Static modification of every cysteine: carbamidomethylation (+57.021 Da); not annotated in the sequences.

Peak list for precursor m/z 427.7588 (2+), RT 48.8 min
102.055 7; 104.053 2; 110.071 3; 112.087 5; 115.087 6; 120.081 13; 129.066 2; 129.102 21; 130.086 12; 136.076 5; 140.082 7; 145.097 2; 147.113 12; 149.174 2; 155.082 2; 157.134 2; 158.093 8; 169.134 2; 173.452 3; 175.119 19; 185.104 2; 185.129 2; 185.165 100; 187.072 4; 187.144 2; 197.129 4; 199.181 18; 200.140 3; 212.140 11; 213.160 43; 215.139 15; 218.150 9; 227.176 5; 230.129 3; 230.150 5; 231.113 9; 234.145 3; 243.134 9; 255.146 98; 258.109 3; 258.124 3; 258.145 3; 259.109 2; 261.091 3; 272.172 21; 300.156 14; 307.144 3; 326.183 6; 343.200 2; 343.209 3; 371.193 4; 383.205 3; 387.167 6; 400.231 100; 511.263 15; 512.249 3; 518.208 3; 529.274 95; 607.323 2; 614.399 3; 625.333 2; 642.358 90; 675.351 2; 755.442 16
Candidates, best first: {"VLIEGAPR": 0.99}
Modifications: none; Theoretical neutral mass: 853.5022 Da; Error: +1.0 ppm; Bond coverage: 7 of 7; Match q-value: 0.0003; Protein: ABC transporter, ATP-binding protein (HMPREF0397_0631, D5RBP6); Position in protein: 214-221; Protein's organism: Fusobacterium nucleatum; Observed mass: 853.503 Da
Annotation:
y4 400.231
a2 185.165
y2-NH3 255.146
y5 529.274
y6 642.358
b2 213.160
y2 272.172
y1 175.119
internal LI-CO 199.181
y7 755.442
internal IE-CO 215.139
y5-H2O 511.263
internal IEG 300.156
internal IE 243.134
y1-NH3 158.093
immonium E 102.055
y3-NH3 326.183
immonium R-NH3 112.087
internal LI 227.176
internal EG 187.072
internal IEGA 371.193
y4-NH3 383.205
y5-NH3 512.249
y3 343.209
internal EGA 258.109
y6-NH3 625.333
internal GA 129.066

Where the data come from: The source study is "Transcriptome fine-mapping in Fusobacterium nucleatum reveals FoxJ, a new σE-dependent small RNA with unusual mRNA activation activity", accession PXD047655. Organism: Fusobacterium nucleatum subsp. nucleatum ATCC 23726. The sample: strain: ATCC 23726; material: cells; genome: NZ_CP028109.1. Enzyme: trypsin. Precursors were fragmented using HCD; instrument: Orbitrap Fusion.